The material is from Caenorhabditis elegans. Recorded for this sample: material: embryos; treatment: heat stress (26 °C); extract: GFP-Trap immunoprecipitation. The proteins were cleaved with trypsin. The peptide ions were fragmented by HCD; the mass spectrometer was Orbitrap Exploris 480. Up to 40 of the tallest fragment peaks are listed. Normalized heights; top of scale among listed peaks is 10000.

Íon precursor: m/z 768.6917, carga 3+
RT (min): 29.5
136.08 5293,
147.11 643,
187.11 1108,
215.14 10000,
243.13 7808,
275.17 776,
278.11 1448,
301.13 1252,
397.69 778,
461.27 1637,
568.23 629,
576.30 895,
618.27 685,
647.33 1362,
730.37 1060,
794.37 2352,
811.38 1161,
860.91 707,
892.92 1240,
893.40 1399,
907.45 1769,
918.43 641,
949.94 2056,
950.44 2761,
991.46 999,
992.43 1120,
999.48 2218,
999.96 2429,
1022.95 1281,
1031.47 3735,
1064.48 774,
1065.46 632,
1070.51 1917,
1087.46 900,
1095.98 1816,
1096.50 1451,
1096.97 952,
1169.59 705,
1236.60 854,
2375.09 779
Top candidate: LEYNYNSHNVYIM[Oxidation]ADK[Carboxymethyl]QK
Chance of being right: 75%
Alternative assignments: none of these [25%]
Neutral mass: 2303.053 Da
Ions assigned: Y immonium = 136.08, y1 = 147.11, a2 = 215.14, b2 = 243.13, y2 = 275.17, internal-YN = 278.11, y6(2+) = 397.69, y3 = 461.27, y4 = 576.30, y5 = 647.33, y6-CH4SO = 730.37, y6 = 794.37, y13(2+) = 811.38, y14(2+) = 892.92, y7 = 907.45, y15(2+) = 949.94, y15(2+) iso1 = 950.44, y16-CH4SO(2+) = 999.48, y16-NH3(2+) = 1022.95, y16(2+) = 1031.47, y8 = 1070.51, y17-NH3(2+) = 1087.46, y17(2+) = 1095.98, y9 = 1169.59